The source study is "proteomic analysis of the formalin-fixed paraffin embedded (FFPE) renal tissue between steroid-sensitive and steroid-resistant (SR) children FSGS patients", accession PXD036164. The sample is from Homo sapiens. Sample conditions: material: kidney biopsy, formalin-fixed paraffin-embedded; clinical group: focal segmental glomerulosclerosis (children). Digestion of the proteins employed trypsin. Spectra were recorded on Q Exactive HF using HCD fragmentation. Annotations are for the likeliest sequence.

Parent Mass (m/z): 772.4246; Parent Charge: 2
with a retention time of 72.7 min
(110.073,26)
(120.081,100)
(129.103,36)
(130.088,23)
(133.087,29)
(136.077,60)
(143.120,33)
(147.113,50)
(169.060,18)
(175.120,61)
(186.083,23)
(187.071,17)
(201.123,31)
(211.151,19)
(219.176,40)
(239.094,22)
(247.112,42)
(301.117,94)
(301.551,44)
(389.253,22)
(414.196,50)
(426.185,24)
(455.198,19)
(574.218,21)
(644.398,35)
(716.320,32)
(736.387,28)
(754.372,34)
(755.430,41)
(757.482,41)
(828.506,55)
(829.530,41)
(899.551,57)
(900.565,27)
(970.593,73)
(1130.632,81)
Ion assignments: b3 at 301.117 | y11 at 1130.632 | y10 at 970.593 | y1 at 175.120 | y9 at 899.551 | b4 at 414.196 | y7 at 757.482 | y6 at 644.398 | y3 at 389.253 | b5 at 574.218 | b2-H2O at 169.060 | b2 at 187.071
Top candidate: [Formyl]-SANLC[Carbamidomethyl]AAALAAILTR
Confidence: fairly high, 90%
Precursor error: +10.2 ppm
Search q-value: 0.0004
Neutral mass: 1542.835 Da
Order not shown by the fragments: S1-A2, A10-I12, L13-T14